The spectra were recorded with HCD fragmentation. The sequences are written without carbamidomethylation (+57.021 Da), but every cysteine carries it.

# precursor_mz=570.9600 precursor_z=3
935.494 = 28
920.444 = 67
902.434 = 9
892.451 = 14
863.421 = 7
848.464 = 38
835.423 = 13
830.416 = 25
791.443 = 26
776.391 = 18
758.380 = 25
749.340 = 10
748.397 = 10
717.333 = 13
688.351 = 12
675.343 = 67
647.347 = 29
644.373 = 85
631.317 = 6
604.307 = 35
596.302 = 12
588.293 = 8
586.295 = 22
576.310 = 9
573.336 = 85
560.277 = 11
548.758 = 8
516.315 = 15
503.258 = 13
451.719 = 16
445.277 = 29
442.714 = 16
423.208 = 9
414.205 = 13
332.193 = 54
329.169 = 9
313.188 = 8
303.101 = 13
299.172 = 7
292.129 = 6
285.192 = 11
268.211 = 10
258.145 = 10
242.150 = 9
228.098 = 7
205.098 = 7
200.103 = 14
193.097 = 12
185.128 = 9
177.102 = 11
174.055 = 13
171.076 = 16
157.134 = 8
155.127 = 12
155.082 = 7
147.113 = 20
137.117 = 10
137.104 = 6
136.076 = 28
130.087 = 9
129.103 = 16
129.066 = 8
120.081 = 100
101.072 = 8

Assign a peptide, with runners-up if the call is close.
SRATSTATSGFAGAIGQK
Probability correct: 0.90

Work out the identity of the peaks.
F immonium at 120.081, y6 at 573.336, y7 at 644.373, b10 at 920.444, b7 at 675.343, y3 at 332.193, y9 at 848.464, b6 at 604.307, a7 at 647.347, y4 at 445.277, y10 at 935.494, y8 at 791.443, b8-H2O at 758.380, b6-H2O at 586.295, y1 at 147.113, b8 at 776.391, y1-H2O at 129.103, b10-H2O++ at 451.719, y5 at 516.315, b4-NH3++ at 200.103, a10 at 892.451, a9 at 835.423, b5 at 503.258, y13-NH3++ at 596.302, internal GF-CO at 177.102, a8 at 748.397, y2-NH3 at 258.145, a6 at 576.310, b10-H2O at 902.434, b9-H2O++ at 423.208, internal AI at 185.128, internal GAI at 242.150, y1-NH3 at 130.087, b7-H2O++ at 329.169, internal AG at 129.066, Q immonium at 101.072, internal AI-CO at 157.134, internal AGAI at 313.188, internal GF at 205.098, b9 at 863.421, internal IGQ at 299.172, internal SGF at 292.129

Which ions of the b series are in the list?
b5, b6, b7, b8, b9 and b10.